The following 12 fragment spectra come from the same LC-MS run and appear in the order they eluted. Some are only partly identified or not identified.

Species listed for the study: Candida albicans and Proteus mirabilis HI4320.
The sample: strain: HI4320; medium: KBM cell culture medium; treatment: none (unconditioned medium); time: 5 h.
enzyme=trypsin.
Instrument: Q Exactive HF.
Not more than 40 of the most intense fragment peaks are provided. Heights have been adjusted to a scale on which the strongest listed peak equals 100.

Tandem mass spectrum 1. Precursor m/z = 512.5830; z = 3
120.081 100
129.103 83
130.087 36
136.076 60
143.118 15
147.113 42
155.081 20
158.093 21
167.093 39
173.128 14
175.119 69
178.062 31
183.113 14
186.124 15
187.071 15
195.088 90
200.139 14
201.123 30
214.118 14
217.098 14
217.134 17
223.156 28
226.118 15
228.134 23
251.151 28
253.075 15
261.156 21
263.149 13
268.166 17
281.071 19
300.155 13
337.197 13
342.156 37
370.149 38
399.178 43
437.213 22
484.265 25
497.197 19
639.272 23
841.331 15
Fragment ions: 175.119 is y1 | 437.213 is y3 | 639.272 is y5 | 841.331 is y7 | 158.093 is y1-NH3 | 201.123 is a2 | 268.166 is int(PGL) | 120.081 is imm. F
Top candidate: VEKPGLASN[Deamidated]SDFDR (65%)
Observed mass: 1534.727 Da

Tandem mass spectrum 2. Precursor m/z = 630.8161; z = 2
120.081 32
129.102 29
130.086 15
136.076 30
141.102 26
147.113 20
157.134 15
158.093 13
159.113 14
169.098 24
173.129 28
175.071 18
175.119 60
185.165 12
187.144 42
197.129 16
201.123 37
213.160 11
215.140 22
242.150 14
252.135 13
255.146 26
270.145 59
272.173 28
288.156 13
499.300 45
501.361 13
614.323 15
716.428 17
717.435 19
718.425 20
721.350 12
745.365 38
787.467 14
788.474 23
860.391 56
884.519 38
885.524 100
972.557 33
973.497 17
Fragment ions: 175.119 is y1 | 272.173 is y2 | 499.300 is y4 | 614.323 is y5 | 745.365 is y6 | 860.391 is y7 | 288.156 is b3 | 158.093 is y1-NH3 | 255.146 is y2-NH3 | 169.098 is b2-H2O | 270.145 is b3-H2O | 159.113 is a2
Top candidate: VSTLDMN[Deamidated]NLPR (95%)
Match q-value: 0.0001
Protein match: Asparagine--tRNA ligase (asnS, B4EVB9)
Protein positions: 179-189
Species: Proteus mirabilis
Observed mass: 1259.618 Da

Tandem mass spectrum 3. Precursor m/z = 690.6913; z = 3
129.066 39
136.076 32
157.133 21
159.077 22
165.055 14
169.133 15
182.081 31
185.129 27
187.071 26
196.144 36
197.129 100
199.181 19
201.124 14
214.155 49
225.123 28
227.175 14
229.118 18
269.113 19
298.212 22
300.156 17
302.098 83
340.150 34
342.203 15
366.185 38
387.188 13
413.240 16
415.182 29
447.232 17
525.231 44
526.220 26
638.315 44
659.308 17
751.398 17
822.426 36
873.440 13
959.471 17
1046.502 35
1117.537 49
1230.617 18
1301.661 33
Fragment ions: 182.081 is y1 | 269.113 is y2 | 959.471 is y8 | 1046.502 is y9 | 1117.537 is y10 | 1230.617 is y11 | 1301.661 is y12 | 225.123 is b2-NH3 | 340.150 is b3-NH3 | 525.231 is b5-H2O | 526.220 is b5-NH3 | 638.315 is b6-H2O | 214.155 is a2 | 157.133 is int(IA-CO) | 159.077 is int(AS) | 185.129 is int(IA) | 187.071 is int(DA) | 199.181 is int(LI-CO) | 201.124 is int(ID-CO) | 227.175 is int(LI) | 229.118 is int(ID) | 298.212 is int(LIA) | 300.156 is int(IDA) | 302.098 is int(DAD) | 342.203 is int(DLI) | 413.240 is int(ADLI) | 415.182 is int(IDAD) | 136.076 is imm. Y
Top candidate: QIDADLIAIASHRPNVSSY (99%)
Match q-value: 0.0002
Protein match: Universal stress protein (PMI1954, B4F0H2)
Protein positions: 106-124
Species: Proteus mirabilis
Observed mass: 2069.052 Da
Termini: one end was not made by the enzyme

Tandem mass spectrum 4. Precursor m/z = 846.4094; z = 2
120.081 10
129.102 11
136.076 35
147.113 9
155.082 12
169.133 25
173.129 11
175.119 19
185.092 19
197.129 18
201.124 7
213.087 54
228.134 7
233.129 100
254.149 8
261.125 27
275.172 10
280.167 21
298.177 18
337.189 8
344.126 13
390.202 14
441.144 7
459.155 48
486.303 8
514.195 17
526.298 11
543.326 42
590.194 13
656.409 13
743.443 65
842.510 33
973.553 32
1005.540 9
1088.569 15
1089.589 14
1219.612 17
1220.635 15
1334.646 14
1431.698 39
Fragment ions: 175.119 is y1 | 486.303 is y4 | 543.326 is y5 | 656.409 is y6 | 743.443 is y7 | 842.510 is y8 | 973.553 is y9 | 1088.569 is y10 | 1219.612 is y11 | 1334.646 is y12 | 1431.698 is y13 | 261.125 is b2 | 526.298 is y5-NH3 | 233.129 is a2 | 155.082 is int(GP) | 173.129 is int(SI-CO) | 185.092 is int(PD-CO) | 201.124 is int(SI) | 213.087 is int(PD) | 344.126 is int(PDM) | 459.155 is int(PDMD) | 590.194 is int(PDMDM) | 136.076 is imm. Y
Top candidate: PYPDMDMVSIGPTIR (99%)
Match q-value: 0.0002
Protein match: Cytosol non-specific dipeptidase (pepD, B4EUU6)
Protein positions: 440-454
Species: Proteus mirabilis
Observed mass: 1690.804 Da

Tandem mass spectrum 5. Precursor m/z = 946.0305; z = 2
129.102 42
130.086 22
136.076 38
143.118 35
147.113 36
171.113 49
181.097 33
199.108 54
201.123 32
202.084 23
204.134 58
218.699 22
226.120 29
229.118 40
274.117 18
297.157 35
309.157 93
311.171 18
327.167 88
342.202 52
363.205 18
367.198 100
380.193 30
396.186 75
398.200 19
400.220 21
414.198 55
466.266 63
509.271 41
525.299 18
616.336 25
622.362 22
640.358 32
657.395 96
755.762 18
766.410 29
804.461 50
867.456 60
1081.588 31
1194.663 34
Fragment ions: 147.113 is y1 | 204.134 is y2 | 367.198 is y3 | 466.266 is y4 | 766.410 is y7 | 867.456 is y8 | 1081.588 is y10 | 1194.663 is y11 | 171.113 is b2 | 129.102 is y1-H2O | 130.086 is y1-NH3 | 143.118 is a2 | 309.157 is int(PTQ-H2O) | 327.167 is int(PTQ) | 400.220 is int(SNVV) | 414.198 is int(PTQS) | 136.076 is imm. Y
Top candidate: AVPTQSILTITSNVVYGK (99%)
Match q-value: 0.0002
Protein match: Formate acetyltransferase (pflB, B4EV98)
Protein positions: 598-615
Species: Proteus mirabilis
Observed mass: 1890.046 Da
Termini: one end was not made by the enzyme

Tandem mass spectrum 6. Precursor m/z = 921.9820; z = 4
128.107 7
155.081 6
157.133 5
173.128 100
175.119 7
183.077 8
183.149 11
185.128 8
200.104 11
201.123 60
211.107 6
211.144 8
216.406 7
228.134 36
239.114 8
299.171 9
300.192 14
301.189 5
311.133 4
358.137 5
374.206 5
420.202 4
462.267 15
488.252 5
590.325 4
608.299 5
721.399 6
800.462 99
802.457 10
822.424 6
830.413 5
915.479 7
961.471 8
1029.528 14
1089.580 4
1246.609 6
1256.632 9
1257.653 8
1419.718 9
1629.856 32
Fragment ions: 175.119 is y1 | 462.267 is y4 | 590.325 is y5 | 800.462 is y7 | 1029.528 is y9 | 1419.718 is y12 | 1629.856 is y14 | 201.123 is b2 | 300.192 is b3 | 173.128 is a2 | 157.133 is int(AI-CO) | 183.149 is int(PL-CO) | 185.128 is int(AI) | 200.104 is int(QA) | 211.144 is int(PL) | 228.134 is int(VQ) | 239.114 is int(HT) | 299.171 is int(VQA) | 358.137 is int(QGN[Deamidated]G) | 374.206 is int(PLY) | 488.252 is int(PLYN)
Top candidate: SIVQAQGN[Deamidated]GQIHTLGAIQHTPLYNLNDPLQSLSR (75%)
Observed mass: 3683.899 Da

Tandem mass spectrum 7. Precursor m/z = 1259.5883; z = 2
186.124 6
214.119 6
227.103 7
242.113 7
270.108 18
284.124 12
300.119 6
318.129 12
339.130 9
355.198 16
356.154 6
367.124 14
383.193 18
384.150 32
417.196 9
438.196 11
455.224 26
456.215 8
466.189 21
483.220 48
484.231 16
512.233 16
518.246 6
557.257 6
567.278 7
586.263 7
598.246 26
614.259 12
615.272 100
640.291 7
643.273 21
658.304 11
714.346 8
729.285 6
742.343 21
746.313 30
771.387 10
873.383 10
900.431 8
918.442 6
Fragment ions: 615.272 is y6 | 746.313 is y7 | 318.129 is b3 | 417.196 is b4 | 518.246 is b5 | 918.442 is b9 | 214.119 is y2-H2O | 598.246 is y6-NH3 | 729.285 is y7-NH3 | 300.119 is b3-H2O | 557.257 is b6-H2O | 658.304 is b7-H2O | 771.387 is b8-H2O | 900.431 is b9-H2O | 270.108 is int(PGD) | 284.124 is int(PEG) | 383.193 is int(PEGV) | 384.150 is int(PGDN) | 483.220 is int(PGDNV) | 512.233 is int(PEGVE) | 643.273 is int(PEGVEM)
Top candidate: TTDVTGTIELPEGVEMVMPGDNVN (90%)
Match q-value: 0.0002
Protein match: Elongation factor Tu (tufB, B4F1I0)
Protein positions: 335-358
Species: Proteus mirabilis
Observed mass: 2517.162 Da
Termini: one end was not made by the enzyme

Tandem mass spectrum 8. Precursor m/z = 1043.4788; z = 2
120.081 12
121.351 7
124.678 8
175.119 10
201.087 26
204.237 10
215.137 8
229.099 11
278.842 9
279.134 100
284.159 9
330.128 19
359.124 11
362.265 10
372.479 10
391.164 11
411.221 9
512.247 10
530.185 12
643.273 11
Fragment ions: 279.134 is y2 | 201.087 is b2 | 330.128 is b3 | 643.273 is b6-H2O | 229.099 is int(PM) | 391.164 is int(FQD) | 120.081 is imm. F
Top candidate: AEEISMIFQDPMTSLNPY (60%)
Observed mass: 2084.943 Da

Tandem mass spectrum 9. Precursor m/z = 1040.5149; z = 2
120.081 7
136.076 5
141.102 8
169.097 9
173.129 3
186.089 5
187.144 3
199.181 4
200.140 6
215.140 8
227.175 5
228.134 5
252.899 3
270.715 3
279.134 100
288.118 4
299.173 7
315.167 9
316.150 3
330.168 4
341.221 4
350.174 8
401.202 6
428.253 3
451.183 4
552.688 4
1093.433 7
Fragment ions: 279.134 is y2 | 350.174 is y3 | 215.140 is b2 | 330.168 is b3 | 401.202 is b4 | 1093.433 is b10 | 187.144 is a2 | 141.102 is int(AP-CO) | 169.097 is int(AP) | 186.089 is int(AN) | 199.181 is int(LL-CO) | 200.140 is int(NI-CO) | 227.175 is int(LL) | 228.134 is int(NI) | 288.118 is int(TDA) | 299.173 is int(ANI) | 341.221 is int(NLL) | 451.183 is int(TDAY) | 136.076 is imm. Y
Top candidate: ITDAYNDDANIANLLLAPY (90%)
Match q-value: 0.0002
Protein match: 6-phosphogluconate dehydrogenase, decarboxylating (gnd, B4ESZ4)
Protein positions: 374-392
Species: Proteus mirabilis
Observed mass: 2079.015 Da
Termini: one end was not made by the enzyme

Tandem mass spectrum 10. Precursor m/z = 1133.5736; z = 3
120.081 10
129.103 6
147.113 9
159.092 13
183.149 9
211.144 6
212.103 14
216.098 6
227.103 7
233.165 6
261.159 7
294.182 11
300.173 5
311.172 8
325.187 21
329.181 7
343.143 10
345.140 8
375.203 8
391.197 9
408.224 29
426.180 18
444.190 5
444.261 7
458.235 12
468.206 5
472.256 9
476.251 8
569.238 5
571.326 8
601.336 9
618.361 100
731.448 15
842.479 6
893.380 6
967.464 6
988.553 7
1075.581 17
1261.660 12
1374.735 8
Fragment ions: 147.113 is y1 | 294.182 is y2 | 408.224 is y3 | 618.361 is y5 | 731.448 is y6 | 988.553 is y8 | 1075.581 is y9 | 1261.660 is y10 | 1374.735 is y11 | 261.159 is b2 | 375.203 is b3 | 476.251 is b4 | 129.103 is y1-H2O | 391.197 is y3-NH3 | 601.336 is y5-NH3 | 842.479 is y7-NH3 | 571.326 is b5-H2O | 967.464 is b8-NH3 | 233.165 is a2 | 183.149 is int(LP-CO) | 211.144 is int(LP) | 212.103 is int(PN) | 216.098 is int(NT) | 227.103 is int(PE) | 300.173 is int(LW) | 311.172 is int(LNT-H2O) | 325.187 is int(PIN) | 329.181 is int(LNT) | 345.140 is int(SEQ) | 472.256 is int(PINF) | 120.081 is imm. F | 159.092 is imm. W
Top candidate: FLNTLYTMGPSPEPNM[Oxidation]TILWSEQLPINFK with an M+1 precursor (55%); or FLNTLYTM[Oxidation]GPSPEPNMTILWSEQLPINFK with an M+1 precursor (30%)
Protein match: Formate acetyltransferase (pflB, B4EV98)
Protein positions: 357-385
Species: Proteus mirabilis
Observed mass: 3397.699 Da (M+1 peak)

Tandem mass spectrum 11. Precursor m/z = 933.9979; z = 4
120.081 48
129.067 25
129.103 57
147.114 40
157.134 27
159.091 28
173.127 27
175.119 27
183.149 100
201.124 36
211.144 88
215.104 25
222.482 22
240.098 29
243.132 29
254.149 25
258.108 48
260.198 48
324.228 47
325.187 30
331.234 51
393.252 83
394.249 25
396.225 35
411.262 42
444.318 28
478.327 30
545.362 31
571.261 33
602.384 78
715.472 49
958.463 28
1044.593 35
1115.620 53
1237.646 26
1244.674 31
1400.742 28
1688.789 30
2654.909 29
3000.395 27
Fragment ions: 147.114 is y1 | 260.198 is y2 | 331.234 is y3 | 444.318 is y4 | 545.362 is y5 | 602.384 is y6 | 715.472 is y7 | 1044.593 is y10 | 1115.620 is y11 | 1244.674 is y12 | 1400.742 is y14 | 258.108 is b2 | 129.103 is y1-H2O | 240.098 is b2-H2O | 958.463 is b8-H2O | 1688.789 is b15-H2O | 324.228 is int(LPL) | 411.262 is int(PLLS)
Top candidate: EQIEPLHEMVQAMGLPLLSITGVEADDVIGTLALK with an M+2 precursor (90%)
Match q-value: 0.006
Protein match: DNA polymerase I (polA, B4EZ66)
Protein positions: 90-124
Species: Proteus mirabilis
Observed mass: 3731.962 Da (M+2 peak)

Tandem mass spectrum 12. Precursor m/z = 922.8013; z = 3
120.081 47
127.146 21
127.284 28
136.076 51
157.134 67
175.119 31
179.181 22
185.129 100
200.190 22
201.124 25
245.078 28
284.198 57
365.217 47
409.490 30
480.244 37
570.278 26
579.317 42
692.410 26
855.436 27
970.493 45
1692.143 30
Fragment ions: 365.217 is y3 | 480.244 is y4 | 579.317 is y5 | 692.410 is y6 | 185.129 is b2 | 284.198 is b3 | 970.493 is b10 | 157.134 is a2 | 245.078 is int(DE) | 120.081 is imm. F | 136.076 is imm. Y
Top candidate: ALVAANIEMGLALADDEVDYLVDAFK (90%)
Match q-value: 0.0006
Protein match: Phosphoribosylformylglycinamidine synthase (purL, B4EZW3)
Protein positions: 169-194
Species: Proteus mirabilis
Observed mass: 2765.382 Da
Termini: one end was not made by the enzyme